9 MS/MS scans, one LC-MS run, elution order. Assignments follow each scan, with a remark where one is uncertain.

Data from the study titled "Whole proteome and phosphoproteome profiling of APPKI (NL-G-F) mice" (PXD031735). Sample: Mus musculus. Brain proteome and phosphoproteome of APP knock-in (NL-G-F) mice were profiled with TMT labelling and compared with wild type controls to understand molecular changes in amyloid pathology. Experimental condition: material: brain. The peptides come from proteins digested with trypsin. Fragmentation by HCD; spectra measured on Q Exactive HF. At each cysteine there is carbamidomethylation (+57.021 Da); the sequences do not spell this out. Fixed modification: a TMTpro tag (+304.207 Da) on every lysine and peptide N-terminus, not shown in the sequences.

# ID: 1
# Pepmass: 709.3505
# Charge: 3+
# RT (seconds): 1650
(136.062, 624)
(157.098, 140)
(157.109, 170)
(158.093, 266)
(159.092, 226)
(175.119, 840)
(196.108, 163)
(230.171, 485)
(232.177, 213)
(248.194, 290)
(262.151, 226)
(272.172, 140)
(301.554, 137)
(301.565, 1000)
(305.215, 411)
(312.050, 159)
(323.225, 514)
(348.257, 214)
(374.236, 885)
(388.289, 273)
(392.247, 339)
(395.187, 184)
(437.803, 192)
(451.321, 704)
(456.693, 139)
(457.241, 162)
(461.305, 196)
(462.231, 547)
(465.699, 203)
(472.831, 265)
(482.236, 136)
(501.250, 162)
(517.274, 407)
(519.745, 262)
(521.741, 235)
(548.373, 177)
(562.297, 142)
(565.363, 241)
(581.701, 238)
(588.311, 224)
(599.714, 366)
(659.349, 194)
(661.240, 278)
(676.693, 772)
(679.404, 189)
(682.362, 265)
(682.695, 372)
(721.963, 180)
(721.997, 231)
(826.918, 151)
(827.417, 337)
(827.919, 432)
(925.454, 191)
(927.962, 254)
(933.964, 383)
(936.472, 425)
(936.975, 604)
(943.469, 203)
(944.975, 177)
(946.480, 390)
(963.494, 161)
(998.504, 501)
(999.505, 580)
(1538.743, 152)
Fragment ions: 175.119: y1+, 517.274: y5+, 588.311: y6+, 659.349: y7+, 998.504: y10+, 826.918: y15++, 157.109: y1-H2O+, 158.093: y1-NH3+, 1538.743: y14-NH3+, 159.092: imm W, 305.215: cleaved tag, 827.417: y15++ isotope, 827.919: y15++ 2nd isotope, 999.505: y10+ isotope
Matches: {"S(+79.97)PSWQRPNQAAPSTGR at M+2": "fair", "SPS(+79.97)WQRPNQAAPSTGR at M+2": "speculative"}
Localization is not certain.
Protein match: PDZ and LIM domain protein 5 (Pdlim5, Q8CI51)
Residues: 359-374

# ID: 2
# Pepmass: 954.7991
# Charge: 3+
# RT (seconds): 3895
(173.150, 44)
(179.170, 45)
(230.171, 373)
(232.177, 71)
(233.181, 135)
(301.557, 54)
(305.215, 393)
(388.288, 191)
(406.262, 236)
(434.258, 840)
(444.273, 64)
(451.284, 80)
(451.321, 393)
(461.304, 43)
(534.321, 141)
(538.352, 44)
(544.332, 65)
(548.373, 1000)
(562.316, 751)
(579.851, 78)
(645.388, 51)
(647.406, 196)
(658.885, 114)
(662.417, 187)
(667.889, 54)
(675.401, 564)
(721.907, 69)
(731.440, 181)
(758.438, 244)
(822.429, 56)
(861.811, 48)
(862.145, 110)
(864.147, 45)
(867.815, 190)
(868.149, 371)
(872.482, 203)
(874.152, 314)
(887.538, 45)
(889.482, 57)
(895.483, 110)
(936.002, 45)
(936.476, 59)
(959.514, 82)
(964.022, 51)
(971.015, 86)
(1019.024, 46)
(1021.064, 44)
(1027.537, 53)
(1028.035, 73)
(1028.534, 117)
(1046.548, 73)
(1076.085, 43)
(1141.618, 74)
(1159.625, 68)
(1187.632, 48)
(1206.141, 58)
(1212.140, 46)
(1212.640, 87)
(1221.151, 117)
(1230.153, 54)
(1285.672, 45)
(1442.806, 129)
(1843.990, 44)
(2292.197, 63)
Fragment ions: 451.321: y1+, 548.373: y2+, 662.417: y3+, 434.258: b1+, 562.316: b2+, 675.401: b3+, 822.429: b4+, 936.476: b5+, 645.388: y3-NH3+, 731.440: y4-H3PO4+, 887.538: y5-H3PO4+, 444.273: y5-H3PO4++, 544.332: y7-H3PO4++, 579.851: y8-H3PO4++, 658.885: y10-H3PO4++, 758.438: b4-CH4SO+, 872.482: b5-CH4SO+, 406.262: a1+, 534.321: a2+, 647.406: a3+, 305.215: cleaved tag
Matches: {"EQLM(+15.99)NS(+79.97)SLGSGTASLRS(+79.97)NPK at M+1": "tentative", "EQLM(+15.99)NSS(+79.97)LGSGTASLRS(+79.97)NPK at M+1": "speculative", "EQLM(+15.99)NSSLGS(+79.97)GTASLRS(+79.97)NPK at M+1": "speculative"}
Localization is not certain.
Protein match: Disks large homolog 4 (Dlg4, Q62108)
Residues: 409-428

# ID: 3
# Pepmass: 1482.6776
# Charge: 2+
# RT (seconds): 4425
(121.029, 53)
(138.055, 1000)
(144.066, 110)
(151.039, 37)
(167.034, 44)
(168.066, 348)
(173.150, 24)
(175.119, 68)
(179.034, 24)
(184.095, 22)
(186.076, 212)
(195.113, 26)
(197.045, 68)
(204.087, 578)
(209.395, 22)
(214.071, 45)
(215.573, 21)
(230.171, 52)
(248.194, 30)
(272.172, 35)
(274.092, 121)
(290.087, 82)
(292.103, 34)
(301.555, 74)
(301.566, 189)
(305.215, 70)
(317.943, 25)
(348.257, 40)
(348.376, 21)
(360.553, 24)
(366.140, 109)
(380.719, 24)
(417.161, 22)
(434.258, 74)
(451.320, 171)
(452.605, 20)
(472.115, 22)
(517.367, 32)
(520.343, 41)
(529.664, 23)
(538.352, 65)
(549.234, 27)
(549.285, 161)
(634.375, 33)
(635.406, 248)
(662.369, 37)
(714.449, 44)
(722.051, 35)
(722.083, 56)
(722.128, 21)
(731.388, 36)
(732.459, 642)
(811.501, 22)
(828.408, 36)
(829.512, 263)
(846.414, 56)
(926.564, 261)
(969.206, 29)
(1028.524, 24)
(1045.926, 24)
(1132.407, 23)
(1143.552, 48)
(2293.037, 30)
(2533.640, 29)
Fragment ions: 451.320: y1+, 538.352: y2+, 635.406: y3+, 732.459: y4+, 829.512: y5+, 926.564: y6+, 434.258: b1+, 549.285: b2+, 662.369: b3+, 520.343: y2-H2O+, 714.449: y4-H2O+, 811.501: y5-H2O+, 731.388: b4-H3PO4+, 846.414: b5-H3PO4+, 634.375: a3+, 305.215: cleaved tag
Matches: {"EDLS(+79.97)DVTDEDT(+79.97)GPAQPPPPSK at M+1": "fair", "EDLS(+79.97)DVT(+79.97)DEDTGPAQPPPPSK at M+1": "speculative", "EDLSDVT(+79.97)DEDT(+79.97)GPAQPPPPSK at M+1": "speculative"}
Localization is not certain.
Protein match: Rab-like protein 6 (Rabl6, Q5U3K5)
Residues: 591-611

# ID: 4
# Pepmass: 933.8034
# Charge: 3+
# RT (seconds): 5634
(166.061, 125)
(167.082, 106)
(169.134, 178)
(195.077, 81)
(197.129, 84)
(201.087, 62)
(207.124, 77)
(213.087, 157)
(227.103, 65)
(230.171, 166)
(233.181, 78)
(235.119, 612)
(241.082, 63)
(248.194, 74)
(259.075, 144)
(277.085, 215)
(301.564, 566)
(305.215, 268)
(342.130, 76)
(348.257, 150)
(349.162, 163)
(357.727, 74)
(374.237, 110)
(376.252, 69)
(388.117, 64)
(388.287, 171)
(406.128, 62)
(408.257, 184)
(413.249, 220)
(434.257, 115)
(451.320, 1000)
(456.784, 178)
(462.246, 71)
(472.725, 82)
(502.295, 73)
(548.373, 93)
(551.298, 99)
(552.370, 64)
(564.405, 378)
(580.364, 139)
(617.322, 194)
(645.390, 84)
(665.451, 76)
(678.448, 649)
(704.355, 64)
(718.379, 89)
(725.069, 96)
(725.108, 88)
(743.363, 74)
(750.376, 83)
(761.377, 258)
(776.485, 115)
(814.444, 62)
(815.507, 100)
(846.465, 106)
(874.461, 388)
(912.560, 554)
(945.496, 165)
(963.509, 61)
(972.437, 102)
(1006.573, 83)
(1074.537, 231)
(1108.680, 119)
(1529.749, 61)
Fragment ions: 451.320: y1+, 564.405: y2+, 678.448: y3+, 815.507: y4+, 408.257: y4++, 912.560: y5+, 456.784: y5++, 1108.680: y7+, 972.437: b6+, 502.295: b2-H3PO4+, 617.322: b3-H3PO4+, 704.355: b4-H3PO4+, 761.377: b5-H3PO4+, 874.461: b6-H3PO4+, 945.496: b7-H3PO4+, 1074.537: b8-H3PO4+, 169.134: internal-PV-CO, 197.129: internal-PV, 201.087: internal-AE, 207.124: internal-PH-CO, 235.119: internal-PH, 259.075: internal-EM(+15.99)-H2O, 277.085: internal-EM(+15.99), 349.162: internal-PHN, 388.117: internal-EM(+15.99)E-H2O, 406.128: internal-EM(+15.99)E, 462.246: internal-PHNI, 305.215: cleaved tag
Matches: {"S(+79.97)QDSGIAEM(+15.99)EELPVPHNIK at M+1": "good"}
Bonds covered: 7 of 18
Protein match: Phytanoyl-CoA hydroxylase-interacting protein-like (Phyhipl, Q8BGT8)
Residues: 38-56
Residues whose order the peaks leave open: S1-I6, A7-L12, P13-V14

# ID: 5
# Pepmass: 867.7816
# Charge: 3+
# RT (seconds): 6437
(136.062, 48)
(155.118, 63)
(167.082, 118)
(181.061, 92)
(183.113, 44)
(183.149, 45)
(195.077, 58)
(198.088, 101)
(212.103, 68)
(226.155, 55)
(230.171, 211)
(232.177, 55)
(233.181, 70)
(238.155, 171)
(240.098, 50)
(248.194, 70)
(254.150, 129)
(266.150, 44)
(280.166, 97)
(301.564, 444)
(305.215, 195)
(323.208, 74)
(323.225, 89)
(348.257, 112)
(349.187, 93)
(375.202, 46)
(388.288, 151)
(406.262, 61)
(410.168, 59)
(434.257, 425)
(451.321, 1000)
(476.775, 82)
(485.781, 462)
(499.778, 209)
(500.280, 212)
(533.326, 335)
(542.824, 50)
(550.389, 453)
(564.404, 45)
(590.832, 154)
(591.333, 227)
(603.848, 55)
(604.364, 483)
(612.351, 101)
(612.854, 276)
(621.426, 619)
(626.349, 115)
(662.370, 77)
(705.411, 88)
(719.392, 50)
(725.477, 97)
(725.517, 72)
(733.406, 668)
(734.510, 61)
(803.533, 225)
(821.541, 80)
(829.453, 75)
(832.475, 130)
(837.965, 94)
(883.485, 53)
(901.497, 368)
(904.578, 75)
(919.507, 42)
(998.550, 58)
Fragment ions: 451.321: y1+, 550.389: y2+, 621.426: y3+, 734.510: y4+, 821.541: y5+, 612.854: y9++, 434.257: b1+, 533.326: b2+, 604.364: b3+, 733.406: b4+, 832.475: b5+, 803.533: y5-H2O+, 904.578: y6-CH4SO+, 603.848: y9-H2O++, 901.497: b6-H3PO4+, 998.550: b7-H3PO4+, 406.262: a1+, 705.411: a4+, 305.215: cleaved tag
Matches: {"EVAEVS(+79.97)PLS(+79.97)AANM(+15.99)SIAVK at M+1": "good"}
Bonds covered: 11 of 17
Protein match: Voltage-dependent P/Q-type calcium channel subunit alpha-1A (Cacna1a, P97445)
Residues: 747-764
Residues whose order the peaks leave open: S6-S9, A10-M13

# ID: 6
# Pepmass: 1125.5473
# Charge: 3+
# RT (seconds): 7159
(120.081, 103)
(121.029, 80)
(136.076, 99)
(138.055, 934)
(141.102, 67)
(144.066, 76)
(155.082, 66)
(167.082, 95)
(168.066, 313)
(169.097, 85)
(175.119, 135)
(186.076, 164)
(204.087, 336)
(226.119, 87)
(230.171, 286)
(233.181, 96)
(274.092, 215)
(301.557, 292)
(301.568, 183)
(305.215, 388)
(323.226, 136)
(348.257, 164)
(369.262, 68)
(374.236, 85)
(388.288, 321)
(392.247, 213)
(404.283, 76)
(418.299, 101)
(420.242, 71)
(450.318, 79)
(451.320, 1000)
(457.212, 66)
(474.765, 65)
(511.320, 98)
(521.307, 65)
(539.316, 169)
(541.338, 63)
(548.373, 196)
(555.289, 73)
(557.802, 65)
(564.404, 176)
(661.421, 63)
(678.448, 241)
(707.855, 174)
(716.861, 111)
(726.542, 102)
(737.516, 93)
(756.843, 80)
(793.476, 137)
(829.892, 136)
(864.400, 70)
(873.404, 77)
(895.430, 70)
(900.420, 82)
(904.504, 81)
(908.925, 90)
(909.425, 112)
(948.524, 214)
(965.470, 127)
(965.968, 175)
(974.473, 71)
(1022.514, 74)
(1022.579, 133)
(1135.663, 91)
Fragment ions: 451.320: y1+, 564.404: y2+, 678.448: y3+, 793.476: y4+, 1022.579: y6+, 1135.663: y7+, 392.247: b1+, 539.316: b2+, 661.421: y3-NH3+, 904.504: y5-NH3+, 521.307: b2-H2O+, 948.524: b6-H3PO4+, 474.765: b6-H3PO4++, 716.861: b11-H3PO4++, 756.843: b11-H2O++, 511.320: a2+, 120.081: imm F, 305.215: cleaved tag
Matches: {"SFPSRS(+79.97)PSQGDEDS(+79.97)ALILTQDNLK at M+1": "tentative", "SFPSRS(+79.97)PS(+79.97)QGDEDSALILTQDNLK at M+1": "speculative", "SFPS(+79.97)RSPSQGDEDS(+79.97)ALILTQDNLK at M+1": "speculative", "SFPS(+79.97)RSPS(+79.97)QGDEDSALILTQDNLK at M+1": "speculative"}
Localization is not certain.
Protein match: Phosphatidylinositol-3-phosphate phosphatase MTMR7 (Mtmr7, Q9Z2C9)
Residues: 588-611

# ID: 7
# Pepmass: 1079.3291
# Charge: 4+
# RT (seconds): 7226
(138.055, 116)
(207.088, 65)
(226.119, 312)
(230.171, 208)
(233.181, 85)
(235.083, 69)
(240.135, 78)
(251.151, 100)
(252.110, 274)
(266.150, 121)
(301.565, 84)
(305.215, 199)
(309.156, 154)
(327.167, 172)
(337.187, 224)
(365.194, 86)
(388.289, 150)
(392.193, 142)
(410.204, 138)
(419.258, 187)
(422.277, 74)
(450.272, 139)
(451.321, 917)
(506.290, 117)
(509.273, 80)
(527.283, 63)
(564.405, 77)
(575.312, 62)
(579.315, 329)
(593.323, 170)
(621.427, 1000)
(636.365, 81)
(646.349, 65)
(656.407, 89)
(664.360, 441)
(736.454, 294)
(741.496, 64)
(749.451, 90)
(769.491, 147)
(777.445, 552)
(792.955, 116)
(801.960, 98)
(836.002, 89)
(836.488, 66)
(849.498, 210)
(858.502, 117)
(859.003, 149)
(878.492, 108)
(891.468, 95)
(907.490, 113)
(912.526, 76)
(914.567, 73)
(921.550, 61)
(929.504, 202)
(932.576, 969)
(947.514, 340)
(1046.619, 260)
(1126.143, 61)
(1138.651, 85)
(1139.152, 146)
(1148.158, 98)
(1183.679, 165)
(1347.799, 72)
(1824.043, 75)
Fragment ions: 451.321: y1+, 564.405: y2+, 621.427: y3+, 736.454: y4+, 932.576: y6+, 1046.619: y7+, 1183.679: y8+, 419.258: b1+, 506.290: b2+, 593.323: b3+, 664.360: b4+, 777.445: b5+, 878.492: b6+, 914.567: y6-H2O+, 575.312: b3-H2O+, 646.349: b4-H2O+, 947.514: b7-H3PO4+, 907.490: b12-H3PO4++, 636.365: a4+, 749.451: a5+, 226.119: internal-PQ, 240.135: internal-PAA, 251.151: internal-IH, 252.110: internal-HN, 266.150: internal-PPA, 309.156: internal-PQT-H2O, 327.167: internal-PQT, 337.187: internal-PPAA, 365.194: internal-IHN, 450.272: internal-PPAAL, 527.283: internal-PQTTV, 579.315: internal-PPAALE, 305.215: cleaved tag
Matches: {"NSSAITS(+79.97)PKGS(+79.97)LPPAALEPQTTVIHNPVDGIK at M+2": "fair", "NSSAITS(+79.97)PKGSLPPAALEPQT(+79.97)TVIHNPVDGIK at M+2": "speculative", "NSSAITS(+79.97)PKGSLPPAALEPQTT(+79.97)VIHNPVDGIK at M+2": "speculative"}
Localization is not certain.
Protein match: Calcium/calmodulin-dependent protein kinase type II subunit beta (Camk2b, P28652)
Residues: 361-392

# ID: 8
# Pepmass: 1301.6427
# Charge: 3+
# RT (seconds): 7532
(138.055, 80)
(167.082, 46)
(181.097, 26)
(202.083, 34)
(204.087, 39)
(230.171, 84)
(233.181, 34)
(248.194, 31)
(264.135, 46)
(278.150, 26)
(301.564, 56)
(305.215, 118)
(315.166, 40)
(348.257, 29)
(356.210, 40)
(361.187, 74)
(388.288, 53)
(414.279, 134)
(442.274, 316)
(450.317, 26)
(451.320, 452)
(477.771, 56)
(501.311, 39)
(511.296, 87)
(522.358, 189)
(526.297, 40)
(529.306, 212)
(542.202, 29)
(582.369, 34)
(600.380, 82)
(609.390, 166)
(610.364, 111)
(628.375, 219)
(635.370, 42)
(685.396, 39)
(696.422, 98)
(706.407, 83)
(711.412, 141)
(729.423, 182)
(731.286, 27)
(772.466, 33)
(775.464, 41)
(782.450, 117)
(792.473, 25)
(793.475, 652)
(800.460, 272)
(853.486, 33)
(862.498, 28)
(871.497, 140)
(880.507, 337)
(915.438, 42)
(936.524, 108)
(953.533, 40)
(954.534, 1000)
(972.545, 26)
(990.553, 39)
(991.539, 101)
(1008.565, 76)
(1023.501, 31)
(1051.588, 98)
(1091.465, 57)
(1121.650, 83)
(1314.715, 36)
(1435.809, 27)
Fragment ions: 451.320: y1+, 522.358: y2+, 609.390: y3+, 696.422: y4+, 793.475: y5+, 880.507: y6+, 1008.565: y7+, 1121.650: y8+, 1435.809: y11+, 442.274: b1+, 529.306: b2+, 628.375: b3+, 729.423: b4+, 800.460: b5+, 871.497: b6+, 775.464: y5-H2O+, 862.498: y6-H2O+, 990.553: y7-H2O+, 991.539: y7-NH3+, 511.296: b2-H2O+, 610.364: b3-H2O+, 711.412: b4-H2O+, 356.210: b4-H2O++, 782.450: b5-H2O+, 853.486: b6-H2O+, 954.534: b7-H3PO4+, 477.771: b7-H3PO4++, 1051.588: b8-H3PO4+, 526.297: b8-H3PO4++, 414.279: a1+, 501.311: a2+, 600.380: a3+, 772.466: a5+, 202.083: internal-SN, 315.166: internal-LSN, 305.215: cleaved tag
Matches: {"HSVTAAT(+79.97)PPPS(+79.97)PTSGESGDLLSNLLQSPSSAK at M+1": "tentative", "HSVTAAT(+79.97)PPPSPTSGES(+79.97)GDLLSNLLQSPSSAK at M+1": "speculative", "HSVTAAT(+79.97)PPPSPTS(+79.97)GESGDLLSNLLQSPSSAK at M+1": "speculative", "HSVTAAT(+79.97)PPPSPT(+79.97)SGESGDLLSNLLQSPSSAK at M+1": "speculative"}
Localization is not certain.
Protein match: Exportin-6 (Xpo6, Q924Z6)
Residues: 198-229

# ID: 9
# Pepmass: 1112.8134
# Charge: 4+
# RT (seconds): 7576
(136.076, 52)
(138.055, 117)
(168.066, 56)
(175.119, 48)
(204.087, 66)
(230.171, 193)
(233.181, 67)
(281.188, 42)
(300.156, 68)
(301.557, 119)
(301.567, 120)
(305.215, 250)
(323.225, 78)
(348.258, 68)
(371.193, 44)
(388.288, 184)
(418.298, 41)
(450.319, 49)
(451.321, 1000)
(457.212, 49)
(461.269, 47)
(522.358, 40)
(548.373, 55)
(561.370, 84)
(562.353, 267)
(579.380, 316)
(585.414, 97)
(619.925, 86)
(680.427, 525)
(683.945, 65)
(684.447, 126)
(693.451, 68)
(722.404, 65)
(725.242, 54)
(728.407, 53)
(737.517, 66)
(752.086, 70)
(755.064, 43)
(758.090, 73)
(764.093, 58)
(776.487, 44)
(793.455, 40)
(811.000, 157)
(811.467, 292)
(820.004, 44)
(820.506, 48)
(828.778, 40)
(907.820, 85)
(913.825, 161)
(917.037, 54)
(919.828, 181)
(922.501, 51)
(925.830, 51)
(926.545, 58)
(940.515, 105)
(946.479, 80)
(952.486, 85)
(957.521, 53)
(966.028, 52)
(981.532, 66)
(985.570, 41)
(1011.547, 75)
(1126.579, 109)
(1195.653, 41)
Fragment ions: 451.321: y1+, 579.380: y2+, 680.427: y3+, 811.467: y4+, 940.515: y5+, 1011.547: y6+, 1126.579: y7+, 737.517: b1+, 585.414: b2++, 561.370: y2-H2O+, 562.353: y2-NH3+, 793.455: y4-H2O+, 922.501: y5-H2O+, 619.925: b3-H3PO4++, 684.447: b4-H3PO4++, 776.487: b6-H3PO4++, 966.028: b9-H3PO4++, 300.156: internal-DLA, 371.193: internal-IEQ, 305.215: cleaved tag
Matches: {"KKS(+79.97)EPSS(+79.97)PDHGSSAIEQDLAALDAEMTQK at M+1": "tentative", "KKS(+79.97)EPSSPDHGS(+79.97)SAIEQDLAALDAEMTQK at M+1": "speculative", "KKS(+79.97)EPSSPDHGSS(+79.97)AIEQDLAALDAEMTQK at M+1": "speculative", "KKSEPS(+79.97)S(+79.97)PDHGSSAIEQDLAALDAEMTQK at M+1": "speculative"}
Localization is not certain.